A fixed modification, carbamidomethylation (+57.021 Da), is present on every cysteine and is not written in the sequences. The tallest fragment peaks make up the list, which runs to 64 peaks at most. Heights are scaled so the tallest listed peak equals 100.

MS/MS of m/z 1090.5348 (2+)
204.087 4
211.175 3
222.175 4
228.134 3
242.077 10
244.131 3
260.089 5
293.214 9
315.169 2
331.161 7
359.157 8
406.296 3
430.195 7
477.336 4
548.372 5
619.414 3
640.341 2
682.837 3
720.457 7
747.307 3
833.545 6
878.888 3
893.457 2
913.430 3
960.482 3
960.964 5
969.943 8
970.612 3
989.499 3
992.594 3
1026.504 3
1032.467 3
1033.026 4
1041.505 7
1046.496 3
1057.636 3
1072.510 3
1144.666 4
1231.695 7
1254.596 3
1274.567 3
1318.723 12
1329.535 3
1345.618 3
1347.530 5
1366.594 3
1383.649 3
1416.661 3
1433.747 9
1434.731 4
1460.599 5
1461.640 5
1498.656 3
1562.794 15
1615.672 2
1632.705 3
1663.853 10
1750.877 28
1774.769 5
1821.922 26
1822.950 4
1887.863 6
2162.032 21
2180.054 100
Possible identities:
  DSGVASTEDSSSSHITAAAIAAK(+4.03) (confidence 0.99)
Modifications: a SILAC label on K23 | Elemental formula: C88H142[2H]4N26O38 | Calculated monoisotopic mass: 2179.0542 Da | Error: +0.4 ppm | Share of listed intensity explained: 54% | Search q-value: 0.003 | Organism: Homo sapiens
Interpreted peaks: 222.175 = y2, 228.134 = int. GVA, 242.077 = b3-H2O, 244.131 = int. SGV, 260.089 = b3, 293.214 = y3, 315.169 = int. SGVA, 331.161 = a4, 359.157 = b4, 406.296 = y4, 430.195 = b5, 477.336 = y5, 548.372 = y6, 619.414 = y7, 720.457 = y8, 747.307 = b8, 833.545 = y9, 878.888 = b19-H2O 2+, 970.612 = y10, 989.499 = y21 2+, 1033.026 = y22 2+, 1057.636 = y11, 1144.666 = y12, 1231.695 = y13, 1318.723 = y14, 1329.535 = b14-H2O, 1347.530 = b14, 1433.747 = y15, 1460.599 = b15, 1562.794 = y16, 1632.705 = b17, 1663.853 = y17, 1750.877 = y18, 1774.769 = b19, 1821.922 = y19, 1887.863 = b20

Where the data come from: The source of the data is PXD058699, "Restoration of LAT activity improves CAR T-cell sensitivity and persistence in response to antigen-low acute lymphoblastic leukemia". Origin (species): Homo sapiens. Proteolytic enzyme: trypsin. Mass spectrometer used: Q Exactive HF-X. Charge deconvolution was applied to those fragments whose charge was readable.